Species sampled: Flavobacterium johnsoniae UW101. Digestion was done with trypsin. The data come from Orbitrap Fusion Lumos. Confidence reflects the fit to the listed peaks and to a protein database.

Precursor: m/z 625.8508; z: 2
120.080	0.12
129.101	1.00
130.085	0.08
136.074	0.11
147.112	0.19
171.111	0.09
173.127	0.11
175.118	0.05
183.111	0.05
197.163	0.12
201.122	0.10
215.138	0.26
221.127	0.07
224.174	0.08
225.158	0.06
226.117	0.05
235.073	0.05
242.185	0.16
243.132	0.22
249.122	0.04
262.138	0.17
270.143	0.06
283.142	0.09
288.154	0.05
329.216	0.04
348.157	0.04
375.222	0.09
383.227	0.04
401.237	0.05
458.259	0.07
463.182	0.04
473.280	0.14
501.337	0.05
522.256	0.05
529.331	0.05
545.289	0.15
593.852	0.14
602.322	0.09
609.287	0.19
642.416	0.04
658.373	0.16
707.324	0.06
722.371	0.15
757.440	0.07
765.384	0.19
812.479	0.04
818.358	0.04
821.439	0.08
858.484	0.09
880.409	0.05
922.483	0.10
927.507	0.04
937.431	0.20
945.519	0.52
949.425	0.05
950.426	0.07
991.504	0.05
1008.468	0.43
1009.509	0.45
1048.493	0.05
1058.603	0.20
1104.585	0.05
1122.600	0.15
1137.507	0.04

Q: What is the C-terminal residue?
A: K = lysine.

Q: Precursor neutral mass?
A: 1249.687 Da, found by subtracting 1.00728 from the m/z and multiplying the difference by 2.

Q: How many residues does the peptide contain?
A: Length: 11 residues.

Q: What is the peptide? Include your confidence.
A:
  KLSTVISM(ox)IDK, 99%

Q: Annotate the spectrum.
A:
| m/z | ion |
|---|---|
| 129.101 | y1-H2O |
| 945.519 | y9-CH4SO |
| 1009.509 | y9 |
| 1058.603 | y10-CH4SO |
| 147.112 | y1 |
| 609.287 | y5 |
| 262.138 | y2 |
| 658.373 | y6-CH4SO |
| 242.185 | b2 |
| 1122.600 | y10 |
| 722.371 | y6 |
| 545.289 | y5-CH4SO |
| 593.852 | precursor-CH4SO++ |
| 922.483 | y8 |
| 858.484 | y8-CH4SO |
| 375.222 | y3 |
| 224.174 | b2-H2O |
| 130.085 | y1-NH3 |
| 821.439 | y7 |
| 757.440 | y7-CH4SO |
| 458.259 | y4-CH4SO |
| 270.143 | int STV-H2O |
| 225.158 | b2-NH3 |
| 501.337 | a5 |
| 401.237 | int LSTV |
| 522.256 | y4 |
| 1104.585 | b10 |
| 529.331 | b5 |
| 991.504 | y9-H2O |
| 288.154 | int STV |
| 329.216 | b3 |
| 642.416 | b6 |
| 463.182 | int SM(ox)ID |
| 348.157 | int ISM(ox) |
| 812.479 | b8-CH4SO |

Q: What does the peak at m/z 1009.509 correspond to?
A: The peak at m/z 1009.509 is y9: the last 9 residues (STVISMIDK), charge 1+.